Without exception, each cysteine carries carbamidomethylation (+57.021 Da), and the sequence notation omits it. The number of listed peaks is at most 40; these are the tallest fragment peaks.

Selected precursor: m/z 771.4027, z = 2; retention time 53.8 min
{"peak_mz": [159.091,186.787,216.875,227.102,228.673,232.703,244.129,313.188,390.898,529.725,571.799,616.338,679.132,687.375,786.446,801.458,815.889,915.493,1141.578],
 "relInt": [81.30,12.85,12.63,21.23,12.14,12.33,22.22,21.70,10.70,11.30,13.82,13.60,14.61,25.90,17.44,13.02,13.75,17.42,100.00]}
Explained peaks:
616.338: y6
687.375: y7 +A
786.446: y8 +V
915.493: y9 +E
1141.578: y11 +PE
227.102: internal PE
313.188: internal AGAL
159.091: imm. W
Sequence: LTWPEEVAAGALER
Posterior probability: 0.90
Modified residues: none
Formula: C69H108N18O22
Calculated mass: 1540.7886 Da
Precursor mass error: +1.5 ppm
Explained intensity: 67%
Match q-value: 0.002
Neutral mass: 1540.791 Da
Specificity: one end was not made by the enzyme

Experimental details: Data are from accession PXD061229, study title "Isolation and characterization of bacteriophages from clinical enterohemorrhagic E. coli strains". Sample conditions: organism: Escherichia phage; strain: phi296; material: CsCl-purified phage particles; shiga toxin gene: absent. The digesting enzyme was trypsin. Acquisition: HCD on Orbitrap Fusion Lumos.